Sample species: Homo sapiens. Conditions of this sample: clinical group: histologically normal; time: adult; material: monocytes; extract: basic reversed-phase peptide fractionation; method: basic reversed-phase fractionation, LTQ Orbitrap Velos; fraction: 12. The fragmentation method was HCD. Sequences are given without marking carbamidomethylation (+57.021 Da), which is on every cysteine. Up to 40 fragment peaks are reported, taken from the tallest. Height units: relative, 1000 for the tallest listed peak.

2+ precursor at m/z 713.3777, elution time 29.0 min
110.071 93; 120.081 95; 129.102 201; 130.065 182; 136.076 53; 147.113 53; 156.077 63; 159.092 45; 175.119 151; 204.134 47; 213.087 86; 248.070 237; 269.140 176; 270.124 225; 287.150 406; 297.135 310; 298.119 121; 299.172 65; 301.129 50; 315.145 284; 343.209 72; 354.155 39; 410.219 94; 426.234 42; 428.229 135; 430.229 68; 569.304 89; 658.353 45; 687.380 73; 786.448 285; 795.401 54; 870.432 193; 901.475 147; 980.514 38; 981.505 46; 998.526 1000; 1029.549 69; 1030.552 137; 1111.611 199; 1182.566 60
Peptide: QWLPDVTRPEGK
Estimated confidence: 99%
Formula: C64H100N18O19
Mass error: -0.3 ppm
Protein match: Histone-binding protein RBBP4 (RBBP4, Q09028)
Residues: 48-59
Neutral mass: 1424.741 Da
Order taken from the database: Q1-W2, T7-R8, P9-E10
Peak identities:
- y1, 147.113
- y2, 204.134
- y4, 430.229
- y6, 687.380
- y7, 786.448
- y8, 901.475
- y9, 998.526
- y10, 1111.611
- b2, 315.145
- b3, 428.229
- y1-H2O, 129.102
- y5-NH3, 569.304
- y9-H2O, 980.514
- y9-NH3, 981.505
- b2-H2O, 297.135
- b2-NH3, 298.119
- b3-H2O, 410.219
- a2, 287.150
- int. PD, 213.087
- immonium W, 159.092